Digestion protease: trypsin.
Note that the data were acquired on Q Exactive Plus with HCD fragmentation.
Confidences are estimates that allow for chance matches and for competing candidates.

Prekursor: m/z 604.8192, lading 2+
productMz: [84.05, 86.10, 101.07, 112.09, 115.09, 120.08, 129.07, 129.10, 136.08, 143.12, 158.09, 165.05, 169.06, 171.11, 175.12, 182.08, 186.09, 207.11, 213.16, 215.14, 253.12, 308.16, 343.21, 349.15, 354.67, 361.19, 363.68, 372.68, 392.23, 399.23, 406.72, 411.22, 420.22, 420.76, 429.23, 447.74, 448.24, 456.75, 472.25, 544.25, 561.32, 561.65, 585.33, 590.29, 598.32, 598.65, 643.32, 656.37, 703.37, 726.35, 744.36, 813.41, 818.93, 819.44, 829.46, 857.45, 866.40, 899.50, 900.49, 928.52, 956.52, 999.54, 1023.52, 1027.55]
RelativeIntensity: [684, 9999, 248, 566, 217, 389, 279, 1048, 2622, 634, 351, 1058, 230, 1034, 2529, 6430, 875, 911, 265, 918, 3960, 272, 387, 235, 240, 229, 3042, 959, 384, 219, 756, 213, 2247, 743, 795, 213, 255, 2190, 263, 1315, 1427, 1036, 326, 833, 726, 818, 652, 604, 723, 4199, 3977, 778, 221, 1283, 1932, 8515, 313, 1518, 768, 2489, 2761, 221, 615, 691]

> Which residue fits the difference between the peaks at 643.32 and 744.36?
The gap comes to 101.04. The residue that fits is threonine (T), residue mass 101.05.

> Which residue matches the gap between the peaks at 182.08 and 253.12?
The spacing of 71.04 matches alanine (A), whose residue mass is 71.04.

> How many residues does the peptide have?
It contains 11 residues.

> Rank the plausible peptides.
{"RQGSDVTLVAY": "99%"}

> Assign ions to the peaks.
{"84.05": "imm. Q-NH3", "86.10": "imm. L/I", "101.07": "imm. Q", "112.09": "imm. R-NH3", "136.08": "imm. Y", "143.12": "int. VA-CO", "158.09": "int. QG-CO", "171.11": "int. VA", "182.08": "y1+", "186.09": "int. QG", "213.16": "int. LV", "215.14": "int. TL", "253.12": "y2+", "363.68": "b7-H2O++", "372.68": "b7++", "420.22": "b8-H2O++", "429.23": "b4+", "544.25": "b5+", "643.32": "b6+", "726.35": "b7-H2O+", "744.36": "b7+", "829.46": "a8+", "857.45": "b8+", "928.52": "a9+", "956.52": "b9+", "1027.55": "b10+"}

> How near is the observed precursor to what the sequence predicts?
m/z (calc) = 604.8171; error = +3.4 ppm.